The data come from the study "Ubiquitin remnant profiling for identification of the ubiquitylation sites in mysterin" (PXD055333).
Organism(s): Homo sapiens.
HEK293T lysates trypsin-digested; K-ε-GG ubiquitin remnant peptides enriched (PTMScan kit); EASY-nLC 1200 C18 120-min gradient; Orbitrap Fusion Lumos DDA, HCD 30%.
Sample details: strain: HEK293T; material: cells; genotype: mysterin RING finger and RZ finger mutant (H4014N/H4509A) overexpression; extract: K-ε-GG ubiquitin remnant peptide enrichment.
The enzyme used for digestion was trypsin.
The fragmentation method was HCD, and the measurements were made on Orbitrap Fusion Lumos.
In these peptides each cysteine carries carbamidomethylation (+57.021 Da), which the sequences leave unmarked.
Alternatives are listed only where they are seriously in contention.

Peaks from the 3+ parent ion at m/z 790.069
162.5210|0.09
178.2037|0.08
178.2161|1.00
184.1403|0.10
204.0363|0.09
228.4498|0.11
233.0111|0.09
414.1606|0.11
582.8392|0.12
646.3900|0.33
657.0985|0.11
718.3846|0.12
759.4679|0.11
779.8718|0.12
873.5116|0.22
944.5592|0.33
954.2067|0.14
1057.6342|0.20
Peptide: ETNSMVEEFMLLANISVAK[GG]K, probable
Modifications: a diglycine remnant of ubiquitin on K19
Molecular formula: C102H170N26O34S2
Calculated mass: 2367.1814 Da
Matched intensity: 37%
Neutral mass: 2367.185 Da
Order not fixed by the main ion series: E1-L11, S16-K20
Marked peaks:
646.3900 y5
944.5592 y8
873.5116 y7
1057.6342 y9
759.4679 y6
414.1606 b4-H2O